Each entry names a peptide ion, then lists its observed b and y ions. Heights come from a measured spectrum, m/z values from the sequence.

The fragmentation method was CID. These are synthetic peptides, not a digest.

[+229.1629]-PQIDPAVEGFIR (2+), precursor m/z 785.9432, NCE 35
455.282/7.0 "b2"
492.293/17.0 "y4"
568.366/6.0 "b3"
621.336/4.0 "y5"
683.393/93.0 "b4"
720.404/3.0 "y6"
851.482/4.0 "b6"
888.494/100.0 "y8"
950.551/7.0 "b7"
1003.521/7.0 "y9"
1079.593/11.0 "b8"
1116.605/3.0 "y10"
1136.615/2.0 "b9"
1283.683/5.0 "b10"
1396.767/6.0 "b11"

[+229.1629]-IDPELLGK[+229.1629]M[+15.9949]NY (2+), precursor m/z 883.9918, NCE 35
343.254/9.0 "b1"
458.281/100.0 "b2"
655.355/1.0 "y9 2+"
662.916/11.0 "b8 2+"
684.377/8.0 "b4"
712.868/2.0 "y10 2+"
736.433/5.0 "b9 2+"
793.455/20.0 "b10 2+"
797.461/7.0 "b5"
800.417/1.0 "y4"
857.439/9.0 "y5"
910.545/8.0 "b6"
967.566/2.0 "b7"
970.523/5.0 "y6"
1083.607/6.0 "y7"
1309.702/71.0 "y9"
1424.729/7.0 "y10"

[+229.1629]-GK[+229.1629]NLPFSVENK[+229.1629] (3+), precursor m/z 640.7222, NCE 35
245.663/1.0 "y2 2+"
287.192/1.0 "b1"
322.728/2.0 "b2 2+"
359.718/2.0 "y4 2+"
376.276/30.3 "y1"
379.750/42.4 "b3 2+"
436.292/55.6 "b4 2+"
484.818/5.1 "b5 2+"
490.319/37.4 "y2"
525.295/15.1 "y7 2+"
558.352/91.9 "b6 2+"
581.837/8.1 "y8 2+"
601.869/58.6 "b7 2+"
619.361/100.0 "y3"
644.450/2.0 "b2"
651.403/17.2 "b8 2+"
715.924/34.4 "b9 2+"
718.430/30.3 "y4"
758.492/13.1 "b3"
772.945/17.2 "b10 2+"
805.462/47.5 "y5"
817.488/6.1 "y10 2+"
871.577/19.2 "b4"
952.530/12.1 "y6"
1049.583/34.4 "y7"
1115.698/2.0 "b6"
1162.667/1.0 "y8"
1202.730/2.0 "b7"
1276.710/1.0 "y9"
1301.798/2.0 "b8"
1430.841/1.0 "b9"

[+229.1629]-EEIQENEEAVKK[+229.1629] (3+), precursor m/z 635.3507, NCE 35
188.642/2.0 "y1 2+"
252.689/7.0 "y2 2+"
302.223/4.0 "y3 2+"
337.742/19.0 "y4 2+"
359.213/12.0 "b1"
376.276/69.0 "y1"
402.263/14.0 "y5 2+"
466.784/8.0 "y6 2+"
488.255/16.0 "b2"
504.371/52.0 "y2"
523.806/17.0 "y7 2+"
588.327/12.0 "y8 2+"
601.339/27.0 "b3"
603.439/100.0 "y3"
652.356/5.0 "y9 2+"
674.476/17.0 "y4"
708.898/11.0 "y10 2+"
729.398/25.0 "b4"
764.888/15.0 "b11 2+"
773.420/16.0 "y11 2+"
803.519/11.0 "y5"
858.441/35.0 "b5"
932.561/7.0 "y6"
972.484/7.0 "b6"
1046.604/2.0 "y7"
1101.526/10.0 "b7"
1230.569/6.0 "b8"
1301.606/6.0 "b9"
1400.674/4.0 "b10"